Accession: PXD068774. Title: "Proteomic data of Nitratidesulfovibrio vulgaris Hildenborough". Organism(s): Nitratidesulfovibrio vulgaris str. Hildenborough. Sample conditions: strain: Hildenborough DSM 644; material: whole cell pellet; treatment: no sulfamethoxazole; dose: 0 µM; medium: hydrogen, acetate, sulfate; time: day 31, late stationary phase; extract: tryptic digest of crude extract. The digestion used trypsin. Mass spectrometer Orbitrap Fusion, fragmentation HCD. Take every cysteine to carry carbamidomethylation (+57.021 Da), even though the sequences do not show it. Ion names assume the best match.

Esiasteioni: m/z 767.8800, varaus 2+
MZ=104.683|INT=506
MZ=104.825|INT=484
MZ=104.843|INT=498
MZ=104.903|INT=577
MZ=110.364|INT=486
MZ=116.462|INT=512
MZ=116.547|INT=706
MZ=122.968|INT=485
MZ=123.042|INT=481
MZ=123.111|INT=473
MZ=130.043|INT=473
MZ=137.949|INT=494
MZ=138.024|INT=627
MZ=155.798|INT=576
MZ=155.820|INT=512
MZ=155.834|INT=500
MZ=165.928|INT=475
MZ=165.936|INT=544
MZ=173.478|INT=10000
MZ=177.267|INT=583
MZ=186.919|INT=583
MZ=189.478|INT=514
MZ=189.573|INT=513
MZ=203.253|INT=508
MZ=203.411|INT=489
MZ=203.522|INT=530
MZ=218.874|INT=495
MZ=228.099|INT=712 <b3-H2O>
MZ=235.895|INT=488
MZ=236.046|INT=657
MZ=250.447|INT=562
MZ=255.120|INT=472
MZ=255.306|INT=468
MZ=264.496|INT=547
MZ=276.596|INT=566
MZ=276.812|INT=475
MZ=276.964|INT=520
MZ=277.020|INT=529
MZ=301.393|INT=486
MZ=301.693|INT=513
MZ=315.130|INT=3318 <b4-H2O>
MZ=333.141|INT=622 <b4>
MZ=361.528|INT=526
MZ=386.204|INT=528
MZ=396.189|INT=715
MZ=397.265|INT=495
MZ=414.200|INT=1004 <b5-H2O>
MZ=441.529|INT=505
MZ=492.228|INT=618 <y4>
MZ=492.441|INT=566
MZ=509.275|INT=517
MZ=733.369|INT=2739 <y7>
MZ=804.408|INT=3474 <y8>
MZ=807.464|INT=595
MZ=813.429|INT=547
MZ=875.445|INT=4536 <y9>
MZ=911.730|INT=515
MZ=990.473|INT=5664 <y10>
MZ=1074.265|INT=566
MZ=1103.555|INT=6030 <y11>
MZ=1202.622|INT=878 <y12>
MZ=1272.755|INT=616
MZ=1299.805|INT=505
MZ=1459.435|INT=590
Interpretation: SSASVLDAAGALMEGR
Match confidence: high, 90%
Lower-ranked matches: none
PTMs: none
Molecular formula: C62H107N19O24S
Precursor mass error: -0.2 ppm
Intensity explained: 44%
Backbone bonds with an ion: 7 of 15
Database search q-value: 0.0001
Protein's organism: Nitratidesulfovibrio vulgaris